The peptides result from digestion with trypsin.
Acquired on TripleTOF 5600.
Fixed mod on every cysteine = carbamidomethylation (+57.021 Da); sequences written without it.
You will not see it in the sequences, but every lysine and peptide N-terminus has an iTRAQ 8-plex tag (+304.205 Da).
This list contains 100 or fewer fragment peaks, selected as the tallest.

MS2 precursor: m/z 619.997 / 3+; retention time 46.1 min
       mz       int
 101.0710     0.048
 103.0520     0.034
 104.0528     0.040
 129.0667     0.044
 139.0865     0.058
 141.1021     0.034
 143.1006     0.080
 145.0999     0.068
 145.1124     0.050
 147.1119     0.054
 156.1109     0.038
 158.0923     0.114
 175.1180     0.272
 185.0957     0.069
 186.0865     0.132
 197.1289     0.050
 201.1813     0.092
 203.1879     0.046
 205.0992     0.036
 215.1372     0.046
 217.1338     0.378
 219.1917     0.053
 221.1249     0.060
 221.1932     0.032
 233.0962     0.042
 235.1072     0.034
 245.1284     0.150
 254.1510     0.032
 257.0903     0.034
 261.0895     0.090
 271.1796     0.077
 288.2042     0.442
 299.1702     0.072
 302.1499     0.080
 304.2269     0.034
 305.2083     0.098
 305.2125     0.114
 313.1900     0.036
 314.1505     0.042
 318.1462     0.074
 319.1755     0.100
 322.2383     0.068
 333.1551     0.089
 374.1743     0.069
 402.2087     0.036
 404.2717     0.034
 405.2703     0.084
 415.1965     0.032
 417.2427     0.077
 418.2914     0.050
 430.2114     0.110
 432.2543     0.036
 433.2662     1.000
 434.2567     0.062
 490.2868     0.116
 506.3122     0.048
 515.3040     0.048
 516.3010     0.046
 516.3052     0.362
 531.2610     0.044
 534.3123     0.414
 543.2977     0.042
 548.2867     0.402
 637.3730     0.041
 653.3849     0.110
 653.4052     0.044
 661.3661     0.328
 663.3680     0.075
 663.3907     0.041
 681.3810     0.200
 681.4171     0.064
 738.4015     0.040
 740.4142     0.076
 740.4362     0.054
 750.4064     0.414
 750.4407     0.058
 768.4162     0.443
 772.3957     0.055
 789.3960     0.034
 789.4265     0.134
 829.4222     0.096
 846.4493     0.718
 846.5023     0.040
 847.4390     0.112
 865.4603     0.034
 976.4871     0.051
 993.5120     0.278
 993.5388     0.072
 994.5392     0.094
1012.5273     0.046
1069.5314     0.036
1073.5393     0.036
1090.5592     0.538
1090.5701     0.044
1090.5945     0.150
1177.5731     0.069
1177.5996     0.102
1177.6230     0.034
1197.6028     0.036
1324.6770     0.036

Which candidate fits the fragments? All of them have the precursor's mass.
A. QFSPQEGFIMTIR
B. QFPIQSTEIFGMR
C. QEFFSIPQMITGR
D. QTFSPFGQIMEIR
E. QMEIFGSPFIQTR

Answer: D
How many b and y ions match? 3 for A, 2 for B, 2 for C, 18 for D and 2 for E.

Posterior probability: 99%
What each peak is:
* 433.2662 = b1
* 846.4493 = y7
* 768.4162 = b4
* 288.2042 = y2
* 534.3123 = b2
* 750.4064 = b4-H2O
* 548.2867 = y4
* 217.1338 = internal-PF-CO
* 516.3052 = b2-H2O
* 661.3661 = y5
* 993.5120 = y8
* 175.1180 = y1
* 681.3810 = b3
* 245.1284 = internal-PF
* 789.4265 = y6
* 186.0865 = internal-GQ
* 305.2125 = whole tag
* 158.0923 = y1-NH3
* 430.2114 = internal-GQIM
* 653.3849 = a3
* 1177.5996 = y10
* 829.4222 = y7-NH3
* 994.5392 = b6-H2O
* 261.0895 = internal-ME
* 333.1551 = internal-FGQ
* 405.2703 = a1
* 302.1499 = internal-PFG
* 417.2427 = y3
* 271.1796 = y2-NH3
* 663.3680 = b3-H2O
* 299.1702 = internal-GQI
* 374.1743 = internal-IME
* 772.3957 = y6-NH3
* 976.4871 = y8-NH3
* 101.0710 = Q immonium
* 506.3122 = a2
* 1012.5273 = b6
* 531.2610 = y4-NH3
* 1090.5701 = y9
* 233.0962 = internal-ME-CO
* 104.0528 = M immonium
* 1324.6770 = y11
* 1197.6028 = b8
* 1073.5393 = y9-NH3
* 235.1072 = internal-FS
* 865.4603 = b5